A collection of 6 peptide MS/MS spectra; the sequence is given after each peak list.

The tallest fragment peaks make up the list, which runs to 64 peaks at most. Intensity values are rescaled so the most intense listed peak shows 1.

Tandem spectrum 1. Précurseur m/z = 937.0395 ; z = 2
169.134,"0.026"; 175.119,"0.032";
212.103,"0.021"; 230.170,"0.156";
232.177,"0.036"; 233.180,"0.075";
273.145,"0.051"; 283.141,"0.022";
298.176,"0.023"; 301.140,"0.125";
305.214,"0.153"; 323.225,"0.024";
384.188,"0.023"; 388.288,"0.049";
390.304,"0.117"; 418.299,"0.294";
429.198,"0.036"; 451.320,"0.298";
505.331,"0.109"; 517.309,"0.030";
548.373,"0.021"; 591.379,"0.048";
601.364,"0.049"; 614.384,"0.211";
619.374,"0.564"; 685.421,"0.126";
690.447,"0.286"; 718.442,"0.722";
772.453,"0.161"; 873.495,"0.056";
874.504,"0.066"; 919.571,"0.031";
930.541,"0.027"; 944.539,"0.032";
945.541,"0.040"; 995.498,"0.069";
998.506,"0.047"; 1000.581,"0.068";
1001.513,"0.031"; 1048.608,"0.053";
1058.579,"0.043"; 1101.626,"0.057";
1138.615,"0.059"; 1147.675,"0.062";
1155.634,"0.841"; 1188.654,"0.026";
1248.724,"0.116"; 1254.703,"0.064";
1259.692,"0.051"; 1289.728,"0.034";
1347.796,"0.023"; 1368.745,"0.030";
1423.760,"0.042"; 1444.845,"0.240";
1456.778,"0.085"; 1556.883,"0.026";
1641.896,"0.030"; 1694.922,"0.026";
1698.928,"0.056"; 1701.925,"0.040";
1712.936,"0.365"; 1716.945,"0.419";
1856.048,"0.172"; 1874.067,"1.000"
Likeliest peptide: [TMTpro]-LSNVPNATSAYK[TMTpro] (confidence 99%)
PTMs: a TMTpro tag on the N-terminus and a TMTpro tag on K12 | Molecular formula: C71[13C]14H139N17[15N]4O25 | Precursor mass error: +2.3 ppm | Measured neutral mass: 1872.064 Da
Fragment matches: PN internal (212.103), PNA internal (283.141), whole tag (305.214), PNAT internal (384.188), a1 (390.304), b1 (418.299), y1 (451.320), b2 (505.331), a3 (591.379), b3-H2O (601.364), y2 (614.384), b3 (619.374), y3 (685.421), a4 (690.447), b4 (718.442), y4 (772.453), y5 (873.495), y6 (944.539), b7 (1000.581), y7 (1058.579), b8 (1101.626), y8-NH3 (1138.615), y8 (1155.634), b9 (1188.654), y9 (1254.703), b10 (1259.692), y10 (1368.745)

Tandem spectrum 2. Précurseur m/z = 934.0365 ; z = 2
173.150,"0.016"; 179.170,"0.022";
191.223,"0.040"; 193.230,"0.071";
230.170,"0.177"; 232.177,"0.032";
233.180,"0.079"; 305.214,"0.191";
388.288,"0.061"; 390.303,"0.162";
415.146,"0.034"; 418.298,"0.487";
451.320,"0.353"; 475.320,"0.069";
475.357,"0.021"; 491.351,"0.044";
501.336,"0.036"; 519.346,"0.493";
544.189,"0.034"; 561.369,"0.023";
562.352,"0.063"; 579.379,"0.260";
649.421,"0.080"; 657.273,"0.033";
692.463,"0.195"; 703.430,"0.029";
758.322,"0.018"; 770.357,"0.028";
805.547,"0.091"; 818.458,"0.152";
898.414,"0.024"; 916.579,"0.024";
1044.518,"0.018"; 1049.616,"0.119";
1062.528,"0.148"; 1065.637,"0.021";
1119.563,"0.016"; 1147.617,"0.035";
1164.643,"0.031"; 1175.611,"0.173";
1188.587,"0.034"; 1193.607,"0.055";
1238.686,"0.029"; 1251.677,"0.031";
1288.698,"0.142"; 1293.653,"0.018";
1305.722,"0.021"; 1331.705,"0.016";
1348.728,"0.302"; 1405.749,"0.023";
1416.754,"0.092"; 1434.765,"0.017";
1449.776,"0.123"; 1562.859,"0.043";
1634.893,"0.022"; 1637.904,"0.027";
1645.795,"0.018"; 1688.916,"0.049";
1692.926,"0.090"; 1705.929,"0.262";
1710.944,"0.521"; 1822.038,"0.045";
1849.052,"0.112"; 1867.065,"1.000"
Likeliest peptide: [TMTpro]-LTPSDDELLQK[TMTpro] (confidence 99%)
PTMs: a TMTpro tag on the N-terminus and a TMTpro tag on K11 | Molecular formula: C70[13C]14H141N15[15N]4O27 | Precursor mass error: -0.6 ppm | Measured neutral mass: 1866.058 Da
Fragment matches: whole tag (305.214), a1 (390.303), PSDD internal (415.146), b1 (418.298), y1 (451.320), a2 (491.351), b2-H2O (501.336), b2 (519.346), PSDDE internal (544.189), y2-H2O (561.369), y2-NH3 (562.352), y2 (579.379), PSDDEL internal (657.273), y3 (692.463), b4 (703.430), y4 (805.547), b5 (818.458), y5-H2O (916.579), b7-H2O (1044.518), y6 (1049.616), b7 (1062.528), y7-NH3 (1147.617), y7 (1164.643), b8 (1175.611), y8 (1251.677), b9 (1288.698), y9-NH3 (1331.705), y9 (1348.728), b10 (1416.754), y10 (1449.776), precursor (1867.065)

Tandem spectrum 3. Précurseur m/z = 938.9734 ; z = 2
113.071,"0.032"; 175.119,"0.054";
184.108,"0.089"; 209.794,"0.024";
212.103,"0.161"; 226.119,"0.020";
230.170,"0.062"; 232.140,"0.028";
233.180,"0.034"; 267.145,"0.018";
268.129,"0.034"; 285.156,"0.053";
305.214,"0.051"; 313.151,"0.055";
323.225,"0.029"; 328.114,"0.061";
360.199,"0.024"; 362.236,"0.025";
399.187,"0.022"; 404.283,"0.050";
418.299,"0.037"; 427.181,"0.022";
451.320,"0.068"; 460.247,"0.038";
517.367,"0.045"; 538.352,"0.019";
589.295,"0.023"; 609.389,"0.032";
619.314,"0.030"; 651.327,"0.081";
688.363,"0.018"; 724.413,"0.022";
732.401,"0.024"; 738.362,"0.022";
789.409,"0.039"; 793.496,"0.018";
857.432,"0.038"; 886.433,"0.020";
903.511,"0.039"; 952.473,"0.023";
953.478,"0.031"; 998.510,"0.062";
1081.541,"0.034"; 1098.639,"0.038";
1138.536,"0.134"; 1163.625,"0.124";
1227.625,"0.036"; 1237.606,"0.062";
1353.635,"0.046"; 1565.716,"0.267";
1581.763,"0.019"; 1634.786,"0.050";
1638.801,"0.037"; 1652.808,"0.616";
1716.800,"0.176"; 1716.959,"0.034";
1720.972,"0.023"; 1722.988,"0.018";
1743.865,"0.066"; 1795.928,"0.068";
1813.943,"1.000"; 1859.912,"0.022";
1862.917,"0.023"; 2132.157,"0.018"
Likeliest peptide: [TMTpro]-GSSDSFLM[Oxidation]LGTTANR (confidence 90%)
PTMs: a TMTpro tag on the N-terminus and oxidation on M8 | Molecular formula: C72[13C]7H130N20[15N]2O28S | Precursor mass error: +0.1 ppm | Measured neutral mass: 1875.932 Da
Fragment matches: y1 (175.119), whole tag (305.214), y3 (360.199), b1 (362.236), y6 (619.314), b4 (651.327), y7 (732.401), b5 (738.362), b7 (998.510), b8-CH4SO (1081.541)

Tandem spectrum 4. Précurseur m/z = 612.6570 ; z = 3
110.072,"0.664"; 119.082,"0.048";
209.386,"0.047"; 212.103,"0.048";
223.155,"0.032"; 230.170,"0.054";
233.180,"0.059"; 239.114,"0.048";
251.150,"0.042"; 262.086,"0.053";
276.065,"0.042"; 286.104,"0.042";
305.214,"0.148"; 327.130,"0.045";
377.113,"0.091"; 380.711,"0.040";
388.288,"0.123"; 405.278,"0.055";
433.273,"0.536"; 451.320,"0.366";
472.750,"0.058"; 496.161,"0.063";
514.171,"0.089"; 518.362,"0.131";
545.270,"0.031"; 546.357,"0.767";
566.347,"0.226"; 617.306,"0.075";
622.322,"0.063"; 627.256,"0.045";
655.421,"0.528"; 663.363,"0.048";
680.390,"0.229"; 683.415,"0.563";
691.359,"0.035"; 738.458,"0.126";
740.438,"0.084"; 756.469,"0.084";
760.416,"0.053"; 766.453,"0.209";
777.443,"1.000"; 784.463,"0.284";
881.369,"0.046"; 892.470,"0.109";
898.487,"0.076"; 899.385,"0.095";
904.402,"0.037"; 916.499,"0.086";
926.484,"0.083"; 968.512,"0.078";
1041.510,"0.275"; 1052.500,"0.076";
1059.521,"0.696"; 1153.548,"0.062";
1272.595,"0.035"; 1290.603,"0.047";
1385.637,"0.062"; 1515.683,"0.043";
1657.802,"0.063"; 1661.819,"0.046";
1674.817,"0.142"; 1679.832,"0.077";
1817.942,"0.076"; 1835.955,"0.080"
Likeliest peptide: [TMTpro]-QLHTC[Carbamidomethyl]DPNDK[TMTpro] (confidence 99%)
PTMs: a TMTpro tag on the N-terminus, carbamidomethylation on C5 and a TMTpro tag on K10 | Molecular formula: C65[13C]14H128N18[15N]4O25S | Precursor mass error: -0.1 ppm | Measured neutral mass: 1834.949 Da
Fragment matches: imm H (110.072), PN internal (212.103), LH-CO internal (223.155), HT internal (239.114), LH internal (251.150), TC[Carbamidomethyl] internal (262.086), C[Carbamidomethyl]D internal (276.065), whole tag (305.214), DPN internal (327.130), TC[Carbamidomethyl]D internal (377.113), y4-NH3++ (380.711), a1 (405.278), b1 (433.273), y1 (451.320), b5++ (472.750), HTC[Carbamidomethyl]D internal (514.171), a2 (518.362), b2 (546.357), y2 (566.347), a3 (655.421), y3-NH3 (663.363), y3 (680.390), b3 (683.415), a4 (756.469), y4-NH3 (760.416), b4-H2O (766.453), y4 (777.443), b4 (784.463), y5 (892.470), b5-H2O (926.484), b6-H2O (1041.510), y6 (1052.500), b6 (1059.521), y7 (1153.548), y8-H2O (1272.595), y8 (1290.603), b9 (1385.637), precursor (1835.955)

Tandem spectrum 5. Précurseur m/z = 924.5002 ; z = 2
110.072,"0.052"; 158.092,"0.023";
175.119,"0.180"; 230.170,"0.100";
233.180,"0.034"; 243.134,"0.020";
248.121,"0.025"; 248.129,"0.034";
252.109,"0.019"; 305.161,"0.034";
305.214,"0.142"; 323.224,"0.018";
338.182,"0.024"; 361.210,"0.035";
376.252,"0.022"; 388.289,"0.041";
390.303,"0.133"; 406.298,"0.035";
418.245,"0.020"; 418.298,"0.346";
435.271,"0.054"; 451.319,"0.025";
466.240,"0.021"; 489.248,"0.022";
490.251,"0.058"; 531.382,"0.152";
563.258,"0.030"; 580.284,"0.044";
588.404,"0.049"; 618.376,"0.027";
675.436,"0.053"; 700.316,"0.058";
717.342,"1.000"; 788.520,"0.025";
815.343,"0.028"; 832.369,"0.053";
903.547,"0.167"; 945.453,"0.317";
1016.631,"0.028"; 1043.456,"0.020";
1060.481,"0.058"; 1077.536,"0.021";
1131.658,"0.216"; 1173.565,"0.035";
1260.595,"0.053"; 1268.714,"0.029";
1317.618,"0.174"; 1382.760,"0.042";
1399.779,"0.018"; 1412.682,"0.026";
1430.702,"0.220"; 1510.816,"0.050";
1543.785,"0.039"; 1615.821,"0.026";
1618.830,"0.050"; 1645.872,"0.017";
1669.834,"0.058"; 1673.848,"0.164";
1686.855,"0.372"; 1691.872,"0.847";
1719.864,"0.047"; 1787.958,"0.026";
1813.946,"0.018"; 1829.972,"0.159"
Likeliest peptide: [TMTpro]-LLGSLDIDHNQYR (confidence 99%)
PTMs: a TMTpro tag on the N-terminus | Molecular formula: C75[13C]7H131N21[15N]2O25 | Precursor mass error: -0.2 ppm | Measured neutral mass: 1846.986 Da
Fragment matches: imm H (110.072), y1-NH3 (158.092), y1 (175.119), HN internal (252.109), whole tag (305.214), y2 (338.182), a1 (390.303), b1 (418.298), y3 (466.240), b2 (531.382), y4-NH3 (563.258), y4 (580.284), b3 (588.404), b4 (675.436), y5-NH3 (700.316), y5 (717.342), b5 (788.520), y6-NH3 (815.343), y6 (832.369), b6 (903.547), y7 (945.453), b7 (1016.631), y8-NH3 (1043.456), y8 (1060.481), b8 (1131.658), y9 (1173.565), y10 (1260.595), b9 (1268.714), y11 (1317.618), b10 (1382.760), y12-H2O (1412.682), y12 (1430.702), b11 (1510.816)

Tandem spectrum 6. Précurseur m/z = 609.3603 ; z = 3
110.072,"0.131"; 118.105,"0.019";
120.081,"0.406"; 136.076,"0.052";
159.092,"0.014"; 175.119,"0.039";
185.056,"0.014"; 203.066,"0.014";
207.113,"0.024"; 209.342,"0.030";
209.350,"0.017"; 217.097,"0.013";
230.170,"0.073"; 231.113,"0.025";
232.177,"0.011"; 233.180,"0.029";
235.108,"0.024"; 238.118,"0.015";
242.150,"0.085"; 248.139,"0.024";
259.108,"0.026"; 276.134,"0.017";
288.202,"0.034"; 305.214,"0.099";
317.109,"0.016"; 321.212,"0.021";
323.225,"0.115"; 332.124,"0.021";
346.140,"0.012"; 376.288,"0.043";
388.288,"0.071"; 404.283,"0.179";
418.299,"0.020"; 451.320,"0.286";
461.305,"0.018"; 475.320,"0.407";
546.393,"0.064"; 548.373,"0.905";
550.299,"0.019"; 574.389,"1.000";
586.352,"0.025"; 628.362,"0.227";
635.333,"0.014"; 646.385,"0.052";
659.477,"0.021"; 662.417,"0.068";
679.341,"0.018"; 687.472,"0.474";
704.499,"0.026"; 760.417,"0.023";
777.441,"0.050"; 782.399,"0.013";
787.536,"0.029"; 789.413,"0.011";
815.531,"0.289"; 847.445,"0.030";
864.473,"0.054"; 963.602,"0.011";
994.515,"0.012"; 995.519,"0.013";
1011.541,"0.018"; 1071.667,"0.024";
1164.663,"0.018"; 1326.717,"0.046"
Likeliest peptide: [TMTpro]-VAVIQFSDNPK[TMTpro] (confidence 99%)
PTMs: a TMTpro tag on the N-terminus and a TMTpro tag on K11 | Molecular formula: C71[13C]14H138N16[15N]4O23 | Precursor mass error: -0.2 ppm | Measured neutral mass: 1825.059 Da
Fragment matches: imm F (120.081), SD-H2O internal (185.056), SD internal (203.066), FS-CO internal (207.113), FS-H2O internal (217.097), FS internal (235.108), IQ internal (242.150), QF-CO internal (248.139), QF internal (276.134), whole tag (305.214), SDN internal (317.109), a1 (376.288), b1 (404.283), y1 (451.320), b2 (475.320), a3 (546.393), y2 (548.373), b3 (574.389), a4 (659.477), y3 (662.417), b4 (687.472), y4-NH3 (760.417), y4 (777.441), a5 (787.536), b5 (815.531), y5-NH3 (847.445), y5 (864.473), y6-NH3 (994.515), y6-NH3 M+1 (995.519), y6 (1011.541), b8 (1164.663)

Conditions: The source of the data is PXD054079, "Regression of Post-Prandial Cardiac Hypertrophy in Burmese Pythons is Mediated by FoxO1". The sample derives from Python bivittatus. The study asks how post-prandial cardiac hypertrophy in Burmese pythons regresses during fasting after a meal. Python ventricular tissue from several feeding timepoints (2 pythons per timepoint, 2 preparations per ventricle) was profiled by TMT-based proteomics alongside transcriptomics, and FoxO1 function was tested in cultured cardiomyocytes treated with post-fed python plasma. Proteins were subjected to digestion with trypsin. Measurements were performed with Q Exactive HF-X as the instrument. Where isotope peaks gave a fragment's charge, it was converted to its singly charged m/z.